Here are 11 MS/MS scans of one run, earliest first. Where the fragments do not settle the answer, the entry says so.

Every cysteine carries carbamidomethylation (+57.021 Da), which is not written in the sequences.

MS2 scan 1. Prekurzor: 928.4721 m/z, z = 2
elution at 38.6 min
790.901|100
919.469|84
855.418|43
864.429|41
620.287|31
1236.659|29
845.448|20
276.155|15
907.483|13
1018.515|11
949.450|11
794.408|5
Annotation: 276.155 = y2, 620.287 = y6, 949.450 = y10, 794.408 = b8, 907.483 = b9, 1236.659 = b13, 790.901 = b17(2+), 855.418 = b18(2+), 919.469 = parent-H2O(2+)
Proposed peptide: RMGHAGAIISGGKGTADEK - highly likely
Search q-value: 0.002

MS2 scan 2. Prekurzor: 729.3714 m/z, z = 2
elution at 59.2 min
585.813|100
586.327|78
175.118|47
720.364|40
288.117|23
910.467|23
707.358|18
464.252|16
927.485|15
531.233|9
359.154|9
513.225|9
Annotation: 175.118 = y1, 927.485 = y8, 464.252 = y8(2+), 585.813 = y11(2+), 288.117 = b3, 359.154 = b4, 531.233 = b6, 910.467 = y8-NH3, 513.225 = b6-H2O, 720.364 = parent-H2O(2+)
Proposed peptide: ATDAATPEDAALRR - highly likely
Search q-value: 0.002

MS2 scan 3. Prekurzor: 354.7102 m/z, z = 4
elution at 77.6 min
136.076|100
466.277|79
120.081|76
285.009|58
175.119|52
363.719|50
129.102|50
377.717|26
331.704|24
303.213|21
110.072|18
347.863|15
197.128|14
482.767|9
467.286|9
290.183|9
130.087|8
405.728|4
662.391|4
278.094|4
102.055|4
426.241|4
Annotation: 175.119 = y1, 303.213 = y2, 466.277 = y3, 662.391 = y5, 331.704 = y5(2+), 377.717 = b6(2+), 426.241 = b7(2+), 197.128 = internal-PV, 102.055 = imm(E), 110.072 = imm(H), 120.081 = imm(F), 136.076 = imm(Y)
Proposed peptide: HKLEVFPVYKR - almost certain
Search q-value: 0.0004

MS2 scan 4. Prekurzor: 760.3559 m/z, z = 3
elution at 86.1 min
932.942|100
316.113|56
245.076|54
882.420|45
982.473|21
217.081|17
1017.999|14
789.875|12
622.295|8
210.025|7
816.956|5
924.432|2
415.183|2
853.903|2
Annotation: 789.875 = y13(2+), 853.903 = y14(2+), 882.420 = y15(2+), 932.942 = y16(2+), 982.473 = y17(2+), 1017.999 = y18(2+), 245.076 = b2, 316.113 = b3, 415.183 = b4, 924.432 = y16-NH3(2+), 217.081 = a2
Proposed peptide: DEAVTGQSEMLKAEENRSER - highly likely
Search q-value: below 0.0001

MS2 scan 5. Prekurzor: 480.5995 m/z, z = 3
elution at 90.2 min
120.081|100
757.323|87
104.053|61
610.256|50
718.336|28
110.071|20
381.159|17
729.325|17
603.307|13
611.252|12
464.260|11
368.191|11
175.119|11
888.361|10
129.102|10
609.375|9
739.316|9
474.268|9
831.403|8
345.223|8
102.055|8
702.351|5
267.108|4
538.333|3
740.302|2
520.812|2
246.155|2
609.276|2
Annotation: 175.119 = y1, 246.155 = y2, 345.223 = y3, 474.268 = y4, 603.307 = y5, 718.336 = y6, 538.333 = b5, 609.375 = b6, 102.055 = imm(E)
Proposed peptide: KLPQAAIDEEVAR - almost certain
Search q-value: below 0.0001

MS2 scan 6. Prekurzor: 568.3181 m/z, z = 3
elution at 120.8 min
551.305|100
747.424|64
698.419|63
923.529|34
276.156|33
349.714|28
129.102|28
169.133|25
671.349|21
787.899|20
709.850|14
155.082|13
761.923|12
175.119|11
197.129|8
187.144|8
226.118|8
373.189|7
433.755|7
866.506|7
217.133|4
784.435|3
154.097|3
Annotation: 175.119 = y1, 551.305 = y5, 276.156 = y5(2+), 747.424 = y7, 373.189 = b3, 671.349 = b6, 784.435 = b7, 217.133 = a2, 169.133 = internal-PV-CO, 197.129 = internal-PV
Proposed peptide: PFQQGLLATPVPAHAR - highly likely
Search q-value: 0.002

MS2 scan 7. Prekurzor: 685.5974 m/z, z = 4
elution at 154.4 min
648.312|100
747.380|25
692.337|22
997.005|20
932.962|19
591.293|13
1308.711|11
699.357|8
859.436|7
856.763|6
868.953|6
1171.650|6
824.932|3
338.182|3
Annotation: 591.293 = y5, 648.312 = y6, 747.380 = y7, 699.357 = b5, 1171.650 = b9, 1308.711 = b10, 824.932 = b13(2+), 932.962 = b15(2+), 997.005 = b16(2+), 859.436 = b14-H2O(2+)
Proposed peptide: RHYEIIFLVHPDQSEQVGGMVER - highly likely
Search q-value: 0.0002

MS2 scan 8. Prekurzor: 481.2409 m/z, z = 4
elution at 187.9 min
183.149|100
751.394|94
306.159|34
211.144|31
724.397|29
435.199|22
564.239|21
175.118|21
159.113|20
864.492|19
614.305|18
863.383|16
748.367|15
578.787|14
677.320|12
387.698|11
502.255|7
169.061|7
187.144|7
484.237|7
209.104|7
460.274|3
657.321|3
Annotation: 175.118 = y1, 306.159 = y2, 435.199 = y3, 564.239 = y4, 677.320 = y5, 748.367 = y6, 863.383 = y7, 657.321 = y11(2+), 484.237 = y12(3+), 169.061 = b2-H2O, 578.787 = b11-H2O(2+), 614.305 = b12-H2O(2+)
Proposed peptide: EGTLAHTLVHDALEEMR - almost certain
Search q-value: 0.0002

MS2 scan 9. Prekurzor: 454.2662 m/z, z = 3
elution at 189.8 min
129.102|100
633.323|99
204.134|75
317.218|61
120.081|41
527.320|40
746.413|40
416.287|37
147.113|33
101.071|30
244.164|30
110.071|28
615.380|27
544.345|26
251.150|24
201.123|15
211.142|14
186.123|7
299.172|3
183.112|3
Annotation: 147.113 = y1, 204.134 = y2, 317.218 = y3, 416.287 = y4, 544.345 = y5, 615.380 = y6, 633.323 = b5, 746.413 = b6, 129.102 = y1-H2O, 186.123 = y2-H2O, 527.320 = y5-NH3, 299.172 = internal-AQV, 101.071 = imm(Q), 120.081 = imm(F)
Proposed peptide: KFELDLAQVLGK - almost certain
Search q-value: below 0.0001

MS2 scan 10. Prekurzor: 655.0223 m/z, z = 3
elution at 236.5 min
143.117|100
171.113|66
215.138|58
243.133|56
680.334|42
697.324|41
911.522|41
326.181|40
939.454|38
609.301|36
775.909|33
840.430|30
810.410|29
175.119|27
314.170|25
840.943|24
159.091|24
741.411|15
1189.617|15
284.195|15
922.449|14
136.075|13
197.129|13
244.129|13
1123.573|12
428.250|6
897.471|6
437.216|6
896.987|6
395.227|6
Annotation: 326.181 = y3, 697.324 = y6, 810.410 = y7, 939.454 = y8, 1123.573 = y10, 775.909 = y14(2+), 840.430 = y15(2+), 896.987 = y16(2+), 171.113 = b2, 284.195 = b3, 911.522 = b9, 437.216 = y4-NH3, 395.227 = b4-H2O, 143.117 = a2, 215.138 = internal-LE-CO, 243.133 = internal-LE, 244.129 = internal-DK, 314.170 = internal-LEA, 428.250 = internal-ALDK
Proposed peptide: GLLEALDKAIELDQQHIG - almost certain
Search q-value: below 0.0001

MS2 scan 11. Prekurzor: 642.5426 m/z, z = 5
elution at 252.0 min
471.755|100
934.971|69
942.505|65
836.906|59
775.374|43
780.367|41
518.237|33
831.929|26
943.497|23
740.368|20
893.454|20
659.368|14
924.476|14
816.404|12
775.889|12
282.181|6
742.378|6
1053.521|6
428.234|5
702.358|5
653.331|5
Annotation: 659.368 = y7, 942.505 = y9, 471.755 = y9(2+), 780.367 = b14(2+), 836.906 = b15(2+), 893.454 = b16(2+), 924.476 = y9-H2O, 934.971 = b17-H2O(2+), 282.181 = internal-PLA
Proposed peptide: MAPHPLFDVEGHDLIITVPLAPWEAALGAK - about even

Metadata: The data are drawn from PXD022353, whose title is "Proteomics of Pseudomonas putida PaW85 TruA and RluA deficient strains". Origin (species): Pseudomonas putida KT2440. Experimental condition: strain: PaW85 (KT2440 isogenic); material: whole cells; genotype: wild type; medium: M9 glucose + casamino acids; time: mid-log phase. Proteolytic enzyme: trypsin. For these measurements the instrument was LTQ Orbitrap XL.